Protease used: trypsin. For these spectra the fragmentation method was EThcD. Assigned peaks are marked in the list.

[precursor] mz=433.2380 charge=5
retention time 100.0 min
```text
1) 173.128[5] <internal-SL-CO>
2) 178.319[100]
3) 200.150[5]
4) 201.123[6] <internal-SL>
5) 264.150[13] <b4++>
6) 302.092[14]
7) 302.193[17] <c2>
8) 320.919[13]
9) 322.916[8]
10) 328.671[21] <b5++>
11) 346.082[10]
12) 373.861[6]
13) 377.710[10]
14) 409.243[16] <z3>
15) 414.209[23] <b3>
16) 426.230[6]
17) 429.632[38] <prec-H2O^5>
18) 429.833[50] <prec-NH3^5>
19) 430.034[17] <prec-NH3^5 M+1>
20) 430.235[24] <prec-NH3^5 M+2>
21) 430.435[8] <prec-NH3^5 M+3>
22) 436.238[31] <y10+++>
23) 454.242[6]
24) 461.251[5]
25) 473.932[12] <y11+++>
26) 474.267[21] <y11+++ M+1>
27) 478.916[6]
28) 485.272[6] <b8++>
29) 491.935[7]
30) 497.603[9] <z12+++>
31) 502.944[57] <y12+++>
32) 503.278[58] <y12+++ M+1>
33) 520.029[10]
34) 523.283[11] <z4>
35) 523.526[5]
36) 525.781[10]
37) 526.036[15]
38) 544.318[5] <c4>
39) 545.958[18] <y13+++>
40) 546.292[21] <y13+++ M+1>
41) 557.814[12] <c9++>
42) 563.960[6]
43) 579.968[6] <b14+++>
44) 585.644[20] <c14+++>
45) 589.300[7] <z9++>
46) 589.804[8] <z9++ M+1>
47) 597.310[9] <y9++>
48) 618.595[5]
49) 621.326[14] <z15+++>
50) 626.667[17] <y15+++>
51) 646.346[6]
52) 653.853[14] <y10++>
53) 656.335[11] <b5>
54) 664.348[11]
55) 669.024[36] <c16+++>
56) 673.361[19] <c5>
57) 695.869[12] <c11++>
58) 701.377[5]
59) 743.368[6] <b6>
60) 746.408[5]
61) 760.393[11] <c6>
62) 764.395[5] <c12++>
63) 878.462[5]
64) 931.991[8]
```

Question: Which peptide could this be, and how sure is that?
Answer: RQELESLLQEFHINHIR
Probability correct: 90%
Not ruled out: -

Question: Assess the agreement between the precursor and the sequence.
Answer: Theoretical m/z = 433.2351, thus error = +6.6 ppm.

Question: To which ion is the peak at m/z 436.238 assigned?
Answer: m/z 436.238 is due to y10+++, that is, the last 10 residues (LQEFHINHIR), charge 3+.